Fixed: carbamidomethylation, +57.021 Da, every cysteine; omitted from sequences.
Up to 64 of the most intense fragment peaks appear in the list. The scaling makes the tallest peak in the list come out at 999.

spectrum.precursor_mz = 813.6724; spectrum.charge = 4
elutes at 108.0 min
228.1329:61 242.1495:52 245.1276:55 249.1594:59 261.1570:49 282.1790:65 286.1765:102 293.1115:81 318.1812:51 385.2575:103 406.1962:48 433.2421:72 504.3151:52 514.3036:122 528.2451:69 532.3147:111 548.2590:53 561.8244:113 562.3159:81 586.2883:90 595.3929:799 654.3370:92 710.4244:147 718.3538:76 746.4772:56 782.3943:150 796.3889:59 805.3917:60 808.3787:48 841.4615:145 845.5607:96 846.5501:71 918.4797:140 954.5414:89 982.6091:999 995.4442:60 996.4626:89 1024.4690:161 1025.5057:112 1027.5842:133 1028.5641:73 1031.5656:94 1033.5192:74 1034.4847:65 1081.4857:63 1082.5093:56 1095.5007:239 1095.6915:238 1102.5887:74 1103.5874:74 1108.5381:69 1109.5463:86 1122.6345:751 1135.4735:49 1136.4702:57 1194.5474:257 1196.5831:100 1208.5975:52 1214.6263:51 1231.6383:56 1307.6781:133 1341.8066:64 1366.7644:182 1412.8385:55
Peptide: LPFMFTTGEAVLYEATNPFPAIMDPLPLR 90%
Modifications: none; Protein match: Aryl hydrocarbon receptor (AHR, P35869); Measured neutral mass: 3250.660 Da
Peak identities:
385.2575 → y3
595.3929 → y5
710.4244 → y6
841.4615 → y7
954.5414 → y8
1122.6345 → y10
561.8244 → y10++
1366.7644 → y12
1024.4690 → b9
1095.5007 → b10
1307.6781 → b12
282.1790 → int(PAI)
406.1962 → int(LYE)

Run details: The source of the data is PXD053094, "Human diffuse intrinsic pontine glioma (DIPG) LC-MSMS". Sample from Homo sapiens. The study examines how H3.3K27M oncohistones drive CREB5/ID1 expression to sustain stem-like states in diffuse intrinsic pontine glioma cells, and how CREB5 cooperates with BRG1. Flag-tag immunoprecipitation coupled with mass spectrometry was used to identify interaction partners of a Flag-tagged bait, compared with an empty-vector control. Whole-cell lysates of DIPG cells immunoprecipitated with anti-Flag affinity gel, eluates run on SDS-PAGE, Coomassie-stained bands excised, in-gel digested and analysed by LC-MS/MS on a Q Exactive HF; database search against human UniProt at 1% FDR. Sample details: material: anti-Flag immunoprecipitate from whole-cell lysate; extract: Flag affinity pull-down, SDS-PAGE gel bands. enzyme=trypsin. Spectra were acquired by HCD fragmentation; the instrument was Q Exactive HF.